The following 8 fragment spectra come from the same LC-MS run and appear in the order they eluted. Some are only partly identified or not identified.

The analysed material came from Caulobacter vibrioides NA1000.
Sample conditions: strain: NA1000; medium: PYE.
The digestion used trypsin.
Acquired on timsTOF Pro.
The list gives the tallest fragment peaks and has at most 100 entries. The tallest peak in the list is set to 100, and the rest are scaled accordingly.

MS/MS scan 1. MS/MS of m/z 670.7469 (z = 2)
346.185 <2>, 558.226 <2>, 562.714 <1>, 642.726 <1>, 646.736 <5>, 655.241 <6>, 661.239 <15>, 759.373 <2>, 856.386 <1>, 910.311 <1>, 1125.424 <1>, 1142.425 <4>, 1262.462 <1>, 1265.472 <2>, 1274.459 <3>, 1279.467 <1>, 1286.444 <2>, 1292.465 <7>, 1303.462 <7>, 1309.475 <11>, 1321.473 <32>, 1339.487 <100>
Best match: no peptide assigned

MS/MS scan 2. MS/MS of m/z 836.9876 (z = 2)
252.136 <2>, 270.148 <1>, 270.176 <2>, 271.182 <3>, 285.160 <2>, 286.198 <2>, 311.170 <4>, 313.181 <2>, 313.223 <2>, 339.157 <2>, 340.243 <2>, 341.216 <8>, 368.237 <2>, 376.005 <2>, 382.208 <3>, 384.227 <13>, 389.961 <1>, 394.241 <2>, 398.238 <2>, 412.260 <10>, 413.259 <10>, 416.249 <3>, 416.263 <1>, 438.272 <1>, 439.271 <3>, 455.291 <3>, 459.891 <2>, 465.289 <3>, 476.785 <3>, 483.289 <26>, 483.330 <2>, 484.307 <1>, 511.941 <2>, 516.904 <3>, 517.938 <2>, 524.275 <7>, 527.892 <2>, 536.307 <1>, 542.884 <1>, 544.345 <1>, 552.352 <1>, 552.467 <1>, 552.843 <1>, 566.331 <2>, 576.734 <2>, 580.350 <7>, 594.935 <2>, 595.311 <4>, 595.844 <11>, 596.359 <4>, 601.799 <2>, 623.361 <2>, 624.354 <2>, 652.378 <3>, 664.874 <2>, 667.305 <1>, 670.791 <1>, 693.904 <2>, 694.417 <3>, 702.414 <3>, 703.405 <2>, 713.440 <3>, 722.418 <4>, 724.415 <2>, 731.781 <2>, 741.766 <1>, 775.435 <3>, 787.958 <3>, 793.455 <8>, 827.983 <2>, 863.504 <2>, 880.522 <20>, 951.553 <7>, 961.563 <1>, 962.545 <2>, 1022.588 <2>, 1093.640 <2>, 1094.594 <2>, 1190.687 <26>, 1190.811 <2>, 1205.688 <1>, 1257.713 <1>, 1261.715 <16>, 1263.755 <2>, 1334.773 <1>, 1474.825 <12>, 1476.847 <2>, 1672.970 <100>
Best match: unassigned

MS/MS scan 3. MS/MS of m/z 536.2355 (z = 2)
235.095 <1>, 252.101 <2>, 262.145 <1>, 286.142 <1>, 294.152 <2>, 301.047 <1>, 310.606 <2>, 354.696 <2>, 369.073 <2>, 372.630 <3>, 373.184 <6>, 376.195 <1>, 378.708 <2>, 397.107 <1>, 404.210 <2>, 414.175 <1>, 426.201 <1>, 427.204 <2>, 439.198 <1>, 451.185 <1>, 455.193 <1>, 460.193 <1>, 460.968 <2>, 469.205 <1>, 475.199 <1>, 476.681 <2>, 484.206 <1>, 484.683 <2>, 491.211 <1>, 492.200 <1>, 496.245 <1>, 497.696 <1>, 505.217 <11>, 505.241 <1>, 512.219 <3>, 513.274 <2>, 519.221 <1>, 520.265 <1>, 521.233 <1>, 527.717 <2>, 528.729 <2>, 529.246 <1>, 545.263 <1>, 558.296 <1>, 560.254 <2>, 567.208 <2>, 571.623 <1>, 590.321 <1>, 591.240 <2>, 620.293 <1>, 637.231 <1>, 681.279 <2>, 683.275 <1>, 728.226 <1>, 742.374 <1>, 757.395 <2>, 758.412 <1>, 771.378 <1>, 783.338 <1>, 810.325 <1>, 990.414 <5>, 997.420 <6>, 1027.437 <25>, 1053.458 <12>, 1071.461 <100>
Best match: unidentified

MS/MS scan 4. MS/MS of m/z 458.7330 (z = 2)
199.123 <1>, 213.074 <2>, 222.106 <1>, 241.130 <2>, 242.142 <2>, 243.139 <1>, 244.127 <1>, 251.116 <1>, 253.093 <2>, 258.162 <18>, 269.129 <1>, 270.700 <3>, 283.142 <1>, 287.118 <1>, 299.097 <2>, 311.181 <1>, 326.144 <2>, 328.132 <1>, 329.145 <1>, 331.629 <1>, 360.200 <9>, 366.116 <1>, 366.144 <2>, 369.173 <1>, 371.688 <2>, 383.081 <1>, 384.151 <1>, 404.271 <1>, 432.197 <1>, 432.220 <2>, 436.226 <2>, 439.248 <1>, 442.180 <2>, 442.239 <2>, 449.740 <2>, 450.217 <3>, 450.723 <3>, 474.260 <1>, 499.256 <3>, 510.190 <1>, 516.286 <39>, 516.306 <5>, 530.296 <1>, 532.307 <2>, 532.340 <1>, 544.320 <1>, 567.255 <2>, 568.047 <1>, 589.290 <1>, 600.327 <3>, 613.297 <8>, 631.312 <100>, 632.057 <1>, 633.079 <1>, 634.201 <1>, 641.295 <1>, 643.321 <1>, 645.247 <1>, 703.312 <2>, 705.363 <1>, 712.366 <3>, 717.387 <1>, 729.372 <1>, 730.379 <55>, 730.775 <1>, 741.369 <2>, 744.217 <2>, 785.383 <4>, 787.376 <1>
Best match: WVDGVGQR
Confidence: more likely than not
Peak assignments:
y6 631.312
y7 730.379
y5 516.286
a2 258.162
y3 360.200
y6-H2O 613.297
parent-NH3++ 13C 450.723
parent-NH3++ 450.217
y5-NH3 499.256
y7-H2O 712.366
y4-NH3 442.239
DGVG internal 329.145

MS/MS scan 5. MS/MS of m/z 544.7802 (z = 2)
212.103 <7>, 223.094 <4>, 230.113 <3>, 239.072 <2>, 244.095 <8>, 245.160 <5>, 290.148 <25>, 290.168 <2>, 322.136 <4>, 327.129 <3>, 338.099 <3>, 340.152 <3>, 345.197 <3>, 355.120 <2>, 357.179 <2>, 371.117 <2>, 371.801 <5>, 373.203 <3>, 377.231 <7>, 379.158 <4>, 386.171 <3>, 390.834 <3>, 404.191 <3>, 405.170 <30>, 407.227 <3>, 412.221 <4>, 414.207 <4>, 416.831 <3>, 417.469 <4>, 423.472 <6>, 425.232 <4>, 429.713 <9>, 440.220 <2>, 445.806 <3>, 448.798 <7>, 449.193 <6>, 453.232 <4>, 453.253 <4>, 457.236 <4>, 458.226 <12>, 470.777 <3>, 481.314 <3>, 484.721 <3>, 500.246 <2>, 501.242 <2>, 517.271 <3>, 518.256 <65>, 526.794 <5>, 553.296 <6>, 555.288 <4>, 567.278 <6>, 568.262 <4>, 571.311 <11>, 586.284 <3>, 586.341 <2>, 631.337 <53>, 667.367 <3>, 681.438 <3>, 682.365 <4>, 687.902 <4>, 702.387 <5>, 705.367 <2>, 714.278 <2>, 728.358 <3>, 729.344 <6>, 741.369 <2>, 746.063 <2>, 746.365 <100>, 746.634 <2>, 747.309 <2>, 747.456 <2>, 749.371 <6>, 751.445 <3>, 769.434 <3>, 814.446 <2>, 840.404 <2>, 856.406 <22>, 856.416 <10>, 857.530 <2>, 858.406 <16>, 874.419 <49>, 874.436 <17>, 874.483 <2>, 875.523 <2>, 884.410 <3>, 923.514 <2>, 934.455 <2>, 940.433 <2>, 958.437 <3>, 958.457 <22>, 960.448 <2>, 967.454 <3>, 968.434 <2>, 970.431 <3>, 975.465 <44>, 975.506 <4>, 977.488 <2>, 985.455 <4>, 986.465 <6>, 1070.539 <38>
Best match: no reliable match

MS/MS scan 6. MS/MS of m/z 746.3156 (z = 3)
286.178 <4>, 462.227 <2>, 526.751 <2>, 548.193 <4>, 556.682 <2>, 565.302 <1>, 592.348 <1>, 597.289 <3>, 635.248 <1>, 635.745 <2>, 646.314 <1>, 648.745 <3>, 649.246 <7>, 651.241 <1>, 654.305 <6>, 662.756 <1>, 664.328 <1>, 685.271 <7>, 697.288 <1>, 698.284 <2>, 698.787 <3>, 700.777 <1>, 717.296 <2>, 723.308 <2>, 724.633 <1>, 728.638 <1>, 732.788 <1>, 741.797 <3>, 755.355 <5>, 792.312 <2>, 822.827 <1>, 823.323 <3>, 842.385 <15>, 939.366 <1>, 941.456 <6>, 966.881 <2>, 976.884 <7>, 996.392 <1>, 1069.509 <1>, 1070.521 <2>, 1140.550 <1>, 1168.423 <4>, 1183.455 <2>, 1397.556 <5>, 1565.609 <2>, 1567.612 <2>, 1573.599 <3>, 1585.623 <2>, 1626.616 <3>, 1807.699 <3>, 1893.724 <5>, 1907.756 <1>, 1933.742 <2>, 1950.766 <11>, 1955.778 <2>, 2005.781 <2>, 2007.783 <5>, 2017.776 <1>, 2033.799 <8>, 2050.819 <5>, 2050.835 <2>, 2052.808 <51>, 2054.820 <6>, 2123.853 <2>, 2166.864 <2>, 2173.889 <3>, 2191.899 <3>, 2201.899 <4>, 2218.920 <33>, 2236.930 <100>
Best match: no peptide assigned

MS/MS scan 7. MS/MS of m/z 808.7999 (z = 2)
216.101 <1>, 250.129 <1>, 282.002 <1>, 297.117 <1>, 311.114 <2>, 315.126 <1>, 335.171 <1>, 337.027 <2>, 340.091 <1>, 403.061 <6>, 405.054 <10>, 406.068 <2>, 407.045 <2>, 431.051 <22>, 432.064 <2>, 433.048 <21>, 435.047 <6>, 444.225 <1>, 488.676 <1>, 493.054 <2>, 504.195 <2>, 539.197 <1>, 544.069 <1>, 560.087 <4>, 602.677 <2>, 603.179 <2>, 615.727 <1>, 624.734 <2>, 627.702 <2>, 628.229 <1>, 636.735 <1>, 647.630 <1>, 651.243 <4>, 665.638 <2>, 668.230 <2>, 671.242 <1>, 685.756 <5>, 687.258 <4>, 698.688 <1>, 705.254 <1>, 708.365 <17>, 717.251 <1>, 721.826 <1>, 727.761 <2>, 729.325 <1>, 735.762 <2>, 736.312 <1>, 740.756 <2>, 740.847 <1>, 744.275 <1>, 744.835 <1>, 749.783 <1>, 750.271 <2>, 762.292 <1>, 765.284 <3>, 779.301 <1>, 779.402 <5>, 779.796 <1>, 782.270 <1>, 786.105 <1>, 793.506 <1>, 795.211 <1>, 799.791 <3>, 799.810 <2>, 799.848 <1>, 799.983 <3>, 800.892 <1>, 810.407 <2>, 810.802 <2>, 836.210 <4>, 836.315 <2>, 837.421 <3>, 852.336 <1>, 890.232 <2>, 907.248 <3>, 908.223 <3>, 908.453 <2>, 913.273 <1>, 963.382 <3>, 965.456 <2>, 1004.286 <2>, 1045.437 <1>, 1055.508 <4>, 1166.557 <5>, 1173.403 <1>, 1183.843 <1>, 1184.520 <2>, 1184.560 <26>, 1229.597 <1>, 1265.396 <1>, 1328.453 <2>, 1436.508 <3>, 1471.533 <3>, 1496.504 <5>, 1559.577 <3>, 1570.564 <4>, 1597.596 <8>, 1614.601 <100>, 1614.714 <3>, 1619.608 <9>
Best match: unknown

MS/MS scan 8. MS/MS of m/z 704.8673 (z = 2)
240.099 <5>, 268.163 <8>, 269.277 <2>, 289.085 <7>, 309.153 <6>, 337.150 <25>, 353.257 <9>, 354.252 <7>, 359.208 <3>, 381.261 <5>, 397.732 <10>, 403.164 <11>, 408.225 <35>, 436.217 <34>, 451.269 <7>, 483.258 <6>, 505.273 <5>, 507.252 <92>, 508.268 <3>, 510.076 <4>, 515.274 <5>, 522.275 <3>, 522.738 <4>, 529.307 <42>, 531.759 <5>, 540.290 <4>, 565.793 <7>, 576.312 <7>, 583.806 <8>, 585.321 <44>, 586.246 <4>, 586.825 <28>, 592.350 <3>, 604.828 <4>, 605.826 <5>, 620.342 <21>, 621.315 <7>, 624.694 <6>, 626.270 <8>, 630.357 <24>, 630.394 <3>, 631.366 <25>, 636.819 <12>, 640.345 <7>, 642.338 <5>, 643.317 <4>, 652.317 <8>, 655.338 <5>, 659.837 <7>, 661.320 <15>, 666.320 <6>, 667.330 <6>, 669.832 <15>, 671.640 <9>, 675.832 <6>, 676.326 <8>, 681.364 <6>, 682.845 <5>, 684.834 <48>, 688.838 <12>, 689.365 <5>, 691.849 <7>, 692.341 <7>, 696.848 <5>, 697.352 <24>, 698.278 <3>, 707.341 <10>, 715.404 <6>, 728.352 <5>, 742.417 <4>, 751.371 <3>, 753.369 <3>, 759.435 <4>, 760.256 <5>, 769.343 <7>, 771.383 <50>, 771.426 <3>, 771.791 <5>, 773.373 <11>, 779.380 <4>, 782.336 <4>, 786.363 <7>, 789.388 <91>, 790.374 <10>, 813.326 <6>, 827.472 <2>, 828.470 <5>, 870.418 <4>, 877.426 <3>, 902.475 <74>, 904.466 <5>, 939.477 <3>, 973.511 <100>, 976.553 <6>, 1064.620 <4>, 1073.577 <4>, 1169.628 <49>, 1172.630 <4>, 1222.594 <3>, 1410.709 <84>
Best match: unknown